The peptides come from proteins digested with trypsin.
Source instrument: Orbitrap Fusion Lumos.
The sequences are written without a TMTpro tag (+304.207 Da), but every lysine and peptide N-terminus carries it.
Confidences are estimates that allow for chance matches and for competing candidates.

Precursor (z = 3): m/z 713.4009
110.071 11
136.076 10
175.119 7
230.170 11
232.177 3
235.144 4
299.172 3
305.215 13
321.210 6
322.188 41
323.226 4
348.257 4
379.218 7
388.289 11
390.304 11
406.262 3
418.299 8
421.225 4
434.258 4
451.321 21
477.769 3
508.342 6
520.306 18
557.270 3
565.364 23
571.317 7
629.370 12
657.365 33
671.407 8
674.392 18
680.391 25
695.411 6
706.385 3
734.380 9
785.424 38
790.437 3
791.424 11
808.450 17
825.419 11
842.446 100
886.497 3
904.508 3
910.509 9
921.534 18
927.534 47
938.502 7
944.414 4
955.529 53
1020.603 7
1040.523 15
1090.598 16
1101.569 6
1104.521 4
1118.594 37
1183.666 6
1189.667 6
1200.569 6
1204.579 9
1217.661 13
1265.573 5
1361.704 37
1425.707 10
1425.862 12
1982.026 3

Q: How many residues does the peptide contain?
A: The peptide is 13 residues long.

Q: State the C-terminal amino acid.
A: K, that is, lysine.

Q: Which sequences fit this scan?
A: TNHQGIYVLQDNK
How sure: high
Other possibilities: none in contention

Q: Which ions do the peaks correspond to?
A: 110.071 (imm. H), 136.076 (imm. Y), 299.172 (int. QGI), 305.215 (tag ion), 406.262 (b1), 451.321 (y1), 520.306 (b2), 565.364 (y2), 629.370 (a3), 657.365 (b3), 680.391 (y3), 785.424 (b4), 790.437 (y4-H2O), 791.424 (y4-NH3), 808.450 (y4), 825.419 (b5-NH3), 842.446 (b5), 904.508 (y5-NH3), 921.534 (y5), 927.534 (a6), 938.502 (b6-NH3), 955.529 (b6), 1020.603 (y6), 1090.598 (a7), 1101.569 (b7-NH3), 1118.594 (b7), 1183.666 (y7), 1189.667 (a8), 1217.661 (b8)

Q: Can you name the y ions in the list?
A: y1, y2, y3, y4, y5, y6 and y7.

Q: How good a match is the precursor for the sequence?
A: The error is +1.5 ppm relative to the theoretical m/z of 713.3998.

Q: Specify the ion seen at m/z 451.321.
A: Peak m/z 451.321 -> y1: the last residue (K), charge 1+.